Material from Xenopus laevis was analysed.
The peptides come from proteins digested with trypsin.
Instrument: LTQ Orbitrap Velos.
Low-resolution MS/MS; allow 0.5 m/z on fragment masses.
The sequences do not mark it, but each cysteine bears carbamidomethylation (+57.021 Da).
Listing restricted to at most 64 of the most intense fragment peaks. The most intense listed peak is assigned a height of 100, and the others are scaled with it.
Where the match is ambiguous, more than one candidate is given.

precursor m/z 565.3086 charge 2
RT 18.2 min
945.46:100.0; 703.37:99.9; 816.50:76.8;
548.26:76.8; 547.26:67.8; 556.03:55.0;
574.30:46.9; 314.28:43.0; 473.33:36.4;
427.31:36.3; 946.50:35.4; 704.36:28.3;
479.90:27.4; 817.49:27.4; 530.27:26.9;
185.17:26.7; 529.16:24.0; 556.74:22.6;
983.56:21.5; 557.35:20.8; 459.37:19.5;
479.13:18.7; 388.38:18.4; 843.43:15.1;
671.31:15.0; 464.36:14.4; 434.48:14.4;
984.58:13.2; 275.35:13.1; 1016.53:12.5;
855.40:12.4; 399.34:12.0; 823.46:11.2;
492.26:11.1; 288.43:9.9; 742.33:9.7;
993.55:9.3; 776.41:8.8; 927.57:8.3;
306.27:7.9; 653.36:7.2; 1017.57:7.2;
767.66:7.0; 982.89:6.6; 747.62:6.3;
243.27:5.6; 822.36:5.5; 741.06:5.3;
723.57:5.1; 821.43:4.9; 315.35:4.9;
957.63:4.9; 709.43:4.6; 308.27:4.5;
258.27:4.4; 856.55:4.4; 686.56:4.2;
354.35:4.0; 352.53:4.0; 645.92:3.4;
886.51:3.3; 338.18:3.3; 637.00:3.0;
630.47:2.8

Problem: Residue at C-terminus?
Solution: The residue is lysine (K).

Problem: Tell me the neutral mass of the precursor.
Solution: A neutral mass of 1128.603 Da follows from (m/z − 1.00728) × 2.

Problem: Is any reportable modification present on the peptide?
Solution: No, none.

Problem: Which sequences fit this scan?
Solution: LADLEEALQK
Match probability: 99%

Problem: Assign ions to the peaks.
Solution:
m/z 185.17: b2
m/z 258.27: y2-NH3
m/z 275.35: y2
m/z 388.38: y3
m/z 459.37: y4
m/z 473.33: y8²⁺
m/z 556.03: precursor-H2O²⁺
m/z 653.36: b6-H2O
m/z 671.31: b6
m/z 742.33: b7
m/z 855.40: b8
m/z 856.55: b8 13C
m/z 927.57: y8-H2O
m/z 945.46: y8
m/z 946.50: y8 13C
m/z 983.56: b9
m/z 984.58: b9 13C
m/z 1016.53: y9
m/z 1017.57: y9 13C

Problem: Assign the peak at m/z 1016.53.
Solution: The peak at m/z 1016.53 is the ion y9, which here means the last 9 residues (ADLEEALQK), charge 1+.

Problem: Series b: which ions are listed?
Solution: b2, b6, b7, b8 and b9.

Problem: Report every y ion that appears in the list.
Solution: y2, y3, y4, y8 and y9.

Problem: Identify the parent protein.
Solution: Keratin, type II cytoskeletal 5-like (krt61.S, A0A8J0UKL1), residues 412 to 421.